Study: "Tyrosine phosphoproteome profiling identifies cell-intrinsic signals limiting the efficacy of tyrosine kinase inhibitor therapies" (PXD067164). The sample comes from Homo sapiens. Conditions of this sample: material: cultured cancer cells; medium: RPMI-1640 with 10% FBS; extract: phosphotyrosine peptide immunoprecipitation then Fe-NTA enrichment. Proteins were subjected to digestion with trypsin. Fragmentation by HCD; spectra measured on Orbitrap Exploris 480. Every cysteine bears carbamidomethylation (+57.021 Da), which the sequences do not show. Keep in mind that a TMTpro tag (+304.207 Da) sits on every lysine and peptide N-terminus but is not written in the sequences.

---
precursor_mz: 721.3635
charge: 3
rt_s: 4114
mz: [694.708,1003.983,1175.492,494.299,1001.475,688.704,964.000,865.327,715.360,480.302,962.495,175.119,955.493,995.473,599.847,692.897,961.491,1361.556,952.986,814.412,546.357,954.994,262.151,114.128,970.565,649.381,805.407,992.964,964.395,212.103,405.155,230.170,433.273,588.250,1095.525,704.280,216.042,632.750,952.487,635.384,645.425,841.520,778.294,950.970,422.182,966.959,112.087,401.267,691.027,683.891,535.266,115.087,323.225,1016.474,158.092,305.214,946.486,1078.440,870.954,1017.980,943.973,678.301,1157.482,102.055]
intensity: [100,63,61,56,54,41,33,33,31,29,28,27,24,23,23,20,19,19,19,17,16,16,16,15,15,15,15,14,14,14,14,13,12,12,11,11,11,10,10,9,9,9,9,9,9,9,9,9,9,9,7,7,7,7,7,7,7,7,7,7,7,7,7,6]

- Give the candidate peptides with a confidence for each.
  QLVRGEPNVSY(ph)ICSR
Estimated probability: 0.99

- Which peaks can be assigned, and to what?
  1175.492 y9, 494.299 b6 2+, 688.704 precursor-H3PO4 3+, 865.327 y6, 715.360 precursor-H2O 3+, 175.119 y1, 599.847 b8 2+, 692.897 b10 2+, 1361.556 y11, 814.412 b11 2+, 546.357 b2, 262.151 y2, 970.565 b6-NH3, 649.381 b9 2+, 805.407 b11-H2O 2+, 964.395 y7, 212.103 int(PN), 405.155 y3-NH3, 433.273 b1, 588.250 y9 2+, 216.042 imm(Y(ph)), 645.425 b3, 841.520 b5-NH3, 778.294 y5, 950.970 b13 2+, 422.182 y3, 112.087 imm(R-NH3), 401.267 b4 2+, 683.891 b10-H2O 2+, 535.266 y4, 158.092 y1-NH3, 305.214 whole tag, 1078.440 y8, 870.954 b12 2+, 1157.482 y9-H2O, 102.055 imm(E)

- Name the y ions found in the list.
  y1, y2, y3, y4, y5, y6, y7, y8, y9 and y11.